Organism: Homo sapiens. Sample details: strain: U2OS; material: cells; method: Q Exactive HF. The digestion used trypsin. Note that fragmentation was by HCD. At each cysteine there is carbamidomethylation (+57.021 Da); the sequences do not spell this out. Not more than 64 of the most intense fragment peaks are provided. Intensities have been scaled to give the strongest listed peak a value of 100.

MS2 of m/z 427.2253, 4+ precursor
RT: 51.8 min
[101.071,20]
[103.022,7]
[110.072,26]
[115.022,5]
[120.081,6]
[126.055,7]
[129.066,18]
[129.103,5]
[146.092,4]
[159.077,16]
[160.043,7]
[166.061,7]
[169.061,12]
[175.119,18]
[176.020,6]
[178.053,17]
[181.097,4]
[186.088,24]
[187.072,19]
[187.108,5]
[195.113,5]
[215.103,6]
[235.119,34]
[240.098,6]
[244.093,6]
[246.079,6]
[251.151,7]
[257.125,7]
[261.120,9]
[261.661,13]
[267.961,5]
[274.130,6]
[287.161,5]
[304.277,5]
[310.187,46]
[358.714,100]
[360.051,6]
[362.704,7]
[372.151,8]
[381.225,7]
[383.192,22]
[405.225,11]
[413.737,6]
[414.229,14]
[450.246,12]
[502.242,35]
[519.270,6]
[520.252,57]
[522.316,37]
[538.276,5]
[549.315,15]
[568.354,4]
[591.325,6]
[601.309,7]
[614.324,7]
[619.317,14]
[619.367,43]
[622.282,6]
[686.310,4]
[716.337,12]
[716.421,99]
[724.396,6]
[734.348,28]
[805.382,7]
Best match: HPGLDVDAGQPPPLHR 99%
Chemical formula: C75H116N24O22
Monoisotopic mass: 1704.8696 Da
Source protein: NF-kappa-B inhibitor-like protein 1 (NFKBIL1, Q9UBC1)
Position in protein: 56-71
Observed mass: 1704.872 Da
What each peak is: y6++ at 358.714, y6 at 716.421, b5 at 520.252, y5++ at 310.187, y5 at 619.367, y4 at 522.316, b5-H2O at 502.242, b2 at 235.119, b7 at 734.348, imm H at 110.072, int(GQ) at 186.088, int(PGLD) at 383.192, imm Q at 101.071, int(DA) at 187.072, y1 at 175.119, int(AG) at 129.066, int(DA-CO) at 159.077, b6 at 619.317, y7-NH3++ at 414.229, y4++ at 261.661, b7-H2O at 716.337, b4 at 405.225, int(DAGQ) at 372.151, b8 at 805.382, int(LH) at 251.151, int(AGQ) at 257.125, b6-H2O at 601.309, int(DV) at 215.103, int(DAG) at 244.093, b3-H2O at 274.130, a6 at 591.325, int(DV-CO) at 187.108, int(PP) at 195.113